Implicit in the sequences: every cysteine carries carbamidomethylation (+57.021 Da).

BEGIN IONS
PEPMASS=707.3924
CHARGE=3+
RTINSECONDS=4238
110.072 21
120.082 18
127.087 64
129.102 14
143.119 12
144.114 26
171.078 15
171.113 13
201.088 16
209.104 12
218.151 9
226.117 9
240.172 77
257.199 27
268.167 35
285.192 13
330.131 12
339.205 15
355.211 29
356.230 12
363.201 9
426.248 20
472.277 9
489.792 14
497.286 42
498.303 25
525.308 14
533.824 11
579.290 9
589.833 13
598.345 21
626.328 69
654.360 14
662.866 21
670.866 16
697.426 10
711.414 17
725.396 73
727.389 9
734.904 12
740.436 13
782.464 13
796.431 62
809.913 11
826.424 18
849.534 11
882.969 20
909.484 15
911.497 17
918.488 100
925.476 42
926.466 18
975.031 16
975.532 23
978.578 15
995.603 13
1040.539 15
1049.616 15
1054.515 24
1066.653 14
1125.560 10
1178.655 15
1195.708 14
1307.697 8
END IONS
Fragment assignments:
ion	m/z
y2 +AK	218.151
y3 +H	355.211
y4 +A	426.248
y5 +A	497.286
y6 +E	626.328
y7 +V	725.396
y7 2+	363.201
y8 +A	796.431
y9 +E	925.476
y10 +E	1054.515
y11 +A	1125.560
y15 2+	826.424
y16 2+ +I	882.969
y17 2+ +A	918.488
y18 2+ +L	975.031
b2 +K[Carbamyl]L	285.192
b3 +A	356.230
b8	995.603
b8 2+	498.303
b9 +A	1066.653
b9 2+	533.824
b10 2+ +E	598.345
b11 2+ +E	662.866
y1-H2O	129.102
y17-H2O 2+	909.484
b2-NH3	268.167
b3-NH3	339.205
b7-NH3	849.534
b8-NH3	978.578
b8-NH3 2+	489.792
b9-NH3	1049.616
b9-NH3 2+	525.308
b10-NH3	1178.655
b10-NH3 2+	589.833
b11-NH3	1307.697
b11-NH3 2+	654.360
a1	144.114
a2	257.199
int(AV-CO)	143.119
int(AV)	171.113
int(EA)	201.088
int(AH)	209.104
int(EAE)	330.131
imm. H	110.072
y18 2+ isotope	975.532
Putative peptide: K[Carbamyl]LAIRLQEAEEAVEAAHAK, 0.65 / [Carbamyl]-KLAIRLQEAEEAVEAAHAK, 0.20

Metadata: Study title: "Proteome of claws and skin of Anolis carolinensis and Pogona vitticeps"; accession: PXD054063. Organisms in this study: Anolis carolinensis and Pogona vitticeps. The study tests whether genes linked to claws (hair keratin homologs and epidermal differentiation complex genes EDYM1 and EDCCs) are expressed as proteins in lizard claws. Claws or claw-bearing toes and skin of the green anole and bearded dragon were compared by shotgun proteomics. Tissue lysed in urea/thiourea/CHAPSO/DTT at 70 °C, homogenized, reduced, alkylated, SP3 bead cleanup, trypsin/LysC digestion, SPE; nano-LC Ultimate 3000 with Orbitrap Exploris 480 and FAIMS. Conditions of this sample: material: back skin. Digestion protease: trypsin. Instrument: Orbitrap Exploris 480 (fragmentation by HCD).